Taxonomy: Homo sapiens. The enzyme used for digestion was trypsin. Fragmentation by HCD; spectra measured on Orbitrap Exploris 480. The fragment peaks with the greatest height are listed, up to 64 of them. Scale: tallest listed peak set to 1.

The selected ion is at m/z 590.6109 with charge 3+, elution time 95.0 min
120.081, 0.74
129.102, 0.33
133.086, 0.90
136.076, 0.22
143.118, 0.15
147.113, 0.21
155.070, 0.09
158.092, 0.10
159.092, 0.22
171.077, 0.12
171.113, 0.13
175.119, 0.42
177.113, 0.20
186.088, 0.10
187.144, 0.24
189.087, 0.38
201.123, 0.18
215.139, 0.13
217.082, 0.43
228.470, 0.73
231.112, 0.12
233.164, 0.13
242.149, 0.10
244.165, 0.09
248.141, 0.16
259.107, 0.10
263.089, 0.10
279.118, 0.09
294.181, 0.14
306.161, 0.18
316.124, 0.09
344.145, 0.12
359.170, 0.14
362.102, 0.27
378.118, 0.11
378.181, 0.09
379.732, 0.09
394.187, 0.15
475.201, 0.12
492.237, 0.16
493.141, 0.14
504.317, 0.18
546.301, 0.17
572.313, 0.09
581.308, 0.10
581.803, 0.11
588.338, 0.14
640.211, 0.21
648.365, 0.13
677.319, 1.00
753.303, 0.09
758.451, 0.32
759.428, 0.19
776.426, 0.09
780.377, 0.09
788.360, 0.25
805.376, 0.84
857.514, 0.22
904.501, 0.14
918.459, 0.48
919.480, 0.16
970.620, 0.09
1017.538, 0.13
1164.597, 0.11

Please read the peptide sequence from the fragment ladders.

Converting the precursor at m/z 590.6109 (3+) to neutral mass gives 1768.811 Da.

y series, reading in from the C-terminus, initial value water plus a proton (19.018):
y1 175.119: +156.101 = R
y2 306.161: +131.042 = M
y3 492.237: +186.076 = W
y5 677.319: +185.082 = tentatively A + N, or G + Q, order unknown
y6 805.376: +128.057 = Q
y7 918.459: +113.083 = L/I
y8 1017.538: +99.079 = V
y9 1164.597: +147.059 = F
From the last y ion up to MH+: 605.22 = residues left unassigned

The b ions, taken from the N-terminus, build up from a proton (1.007):
b(n) 344.145: +343.138 = residues left unassigned
b(n) 753.303: +409.158 = residues left unassigned

The complement of y 1164.597 lies 262.08 from b 344.145: tentatively D + F, or M + M, order unknown

From these steps alone: [343.138][262.08]FVLQ[185.082]WMR. L stands for leucine or isoleucine, which have the same mass.

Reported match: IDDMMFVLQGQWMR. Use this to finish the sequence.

- IDD: calculated 343.138, observed 343.138
- MM: calculated 262.081, observed 262.08
- GQ: calculated 185.080, observed 185.082
Whole peptide: calculated 1768.810 Da, measured 1768.811.

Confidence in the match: high
Peak assignments:
* 175.12 = y1 +R
* 306.16 = y2 +M
* 492.24 = y3 +W
* 677.32 = y5 +GQ
* 805.38 = y6 +Q
* 918.46 = y7 +L
* 1017.54 = y8 +V
* 1164.60 = y9 +F
* 344.15 = b3 +IDD
* 753.30 = b6 +MMF
* 158.09 = y1-17
* 788.36 = y6-17
* 201.12 = a2
* 362.10 = int DDM
* 378.12 = int DMM
* 493.14 = int DDMM
* 120.08 = immonium F
* 159.09 = immonium W